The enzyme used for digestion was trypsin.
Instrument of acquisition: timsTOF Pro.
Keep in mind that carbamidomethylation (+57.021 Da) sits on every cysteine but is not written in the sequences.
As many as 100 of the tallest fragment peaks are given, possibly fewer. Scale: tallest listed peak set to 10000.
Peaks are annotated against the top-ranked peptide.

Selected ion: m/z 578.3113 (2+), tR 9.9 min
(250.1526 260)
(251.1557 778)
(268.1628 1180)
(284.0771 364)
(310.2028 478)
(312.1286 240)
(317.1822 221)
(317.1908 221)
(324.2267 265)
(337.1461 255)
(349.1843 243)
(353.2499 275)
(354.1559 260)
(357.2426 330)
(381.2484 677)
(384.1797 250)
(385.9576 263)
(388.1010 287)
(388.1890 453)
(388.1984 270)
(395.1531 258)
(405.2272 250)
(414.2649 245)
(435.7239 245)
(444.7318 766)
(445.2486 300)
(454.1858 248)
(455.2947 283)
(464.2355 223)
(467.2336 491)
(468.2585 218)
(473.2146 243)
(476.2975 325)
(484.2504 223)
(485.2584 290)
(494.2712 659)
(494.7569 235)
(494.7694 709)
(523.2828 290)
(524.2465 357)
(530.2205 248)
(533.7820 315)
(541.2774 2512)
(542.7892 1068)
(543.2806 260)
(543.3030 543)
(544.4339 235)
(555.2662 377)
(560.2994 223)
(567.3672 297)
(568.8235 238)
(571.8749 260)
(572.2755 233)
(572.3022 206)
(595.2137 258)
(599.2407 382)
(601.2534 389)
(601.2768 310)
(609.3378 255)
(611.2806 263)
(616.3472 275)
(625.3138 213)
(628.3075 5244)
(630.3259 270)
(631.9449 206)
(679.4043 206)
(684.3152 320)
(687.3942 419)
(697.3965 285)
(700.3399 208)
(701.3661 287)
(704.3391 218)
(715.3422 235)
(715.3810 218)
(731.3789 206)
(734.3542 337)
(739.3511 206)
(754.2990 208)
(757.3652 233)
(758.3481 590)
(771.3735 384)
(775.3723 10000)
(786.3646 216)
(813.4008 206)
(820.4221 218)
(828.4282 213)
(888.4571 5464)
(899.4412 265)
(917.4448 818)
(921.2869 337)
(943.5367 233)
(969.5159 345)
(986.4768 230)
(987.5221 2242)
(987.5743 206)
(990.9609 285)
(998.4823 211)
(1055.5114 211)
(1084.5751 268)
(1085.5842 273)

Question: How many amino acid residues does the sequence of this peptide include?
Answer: Residues: 11.

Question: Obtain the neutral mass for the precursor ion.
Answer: Using (m/z − 1.00728) × 2, the mass is 1154.608 Da.

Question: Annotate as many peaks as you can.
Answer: 317.1908 (y3) | 541.2774 (y5) | 628.3075 (y6) | 775.3723 (y7) | 388.1984 (y7++) | 888.4571 (y8) | 444.7318 (y8++) | 987.5221 (y9) | 494.2712 (y9++) | 1084.5751 (y10) | 542.7892 (y10++) | 268.1628 (b3) | 381.2484 (b4) | 524.2465 (y5-NH3) | 611.2806 (y6-NH3) | 757.3652 (y7-H2O) | 758.3481 (y7-NH3) | 435.7239 (y8-H2O++) | 969.5159 (y9-H2O) | 485.2584 (y9-H2O++) | 533.7820 (y10-H2O++) | 250.1526 (b3-H2O) | 353.2499 (a4) | 312.1286 (internal-SHS) | 494.7694 (y9++ isotope) | 1085.5842 (y10 isotope)

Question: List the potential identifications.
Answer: APVIFSHSAAR (prob. 99%)

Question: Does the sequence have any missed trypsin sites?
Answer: The peptide contains none.